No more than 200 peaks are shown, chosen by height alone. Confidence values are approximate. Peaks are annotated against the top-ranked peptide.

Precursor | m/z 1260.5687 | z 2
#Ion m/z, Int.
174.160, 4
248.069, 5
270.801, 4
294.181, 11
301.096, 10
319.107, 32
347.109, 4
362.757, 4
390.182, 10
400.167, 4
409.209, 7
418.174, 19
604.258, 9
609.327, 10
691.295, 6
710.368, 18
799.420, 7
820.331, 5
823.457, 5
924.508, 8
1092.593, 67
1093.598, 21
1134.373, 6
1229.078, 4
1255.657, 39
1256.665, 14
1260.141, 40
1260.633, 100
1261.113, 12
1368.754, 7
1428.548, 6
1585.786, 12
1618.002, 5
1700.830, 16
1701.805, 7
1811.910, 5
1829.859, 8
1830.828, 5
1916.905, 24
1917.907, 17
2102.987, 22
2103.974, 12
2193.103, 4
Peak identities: 294.18 = y2, 409.21 = y3, 609.33 = y5, 710.37 = y6, 823.46 = y7, 924.51 = y8, 1092.59 = y10, 1255.66 = y11, 1368.75 = y12, 1585.79 = y14, 1700.83 = y15, 1829.86 = y16, 1916.91 = y17, 2102.99 = y18, 248.07 = b2, 319.11 = b3, 418.17 = b4, 604.26 = b5, 691.30 = b6, 820.33 = b7, 1428.55 = b12, 301.10 = b3-H2O, 400.17 = b4-H2O, 390.18 = a4, 1093.60 = y10 iso1, 1256.67 = y11 iso1, 1917.91 = y17 iso1, 2103.97 = y18 iso1
Proposed sequence: C(+57.02)SAVWSEDGC(+57.02)IYPATITSIDFK
Conf.: high
Calculated monoisotopic mass: 2519.1349 Da | Precursor mass error: -4.8 ppm | Intensity explained: 67% | Measured neutral mass: 2519.123 Da

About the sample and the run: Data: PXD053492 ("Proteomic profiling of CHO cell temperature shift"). Sample from Cricetulus griseus. Recorded for this sample: strain: CHO-K1 (monoclonal antibody producing); material: cells; medium: SFM-II; treatment: 37 °C (no shift). Digest: trypsin. MS2 spectra: HCD, acquired on Orbitrap Eclipse.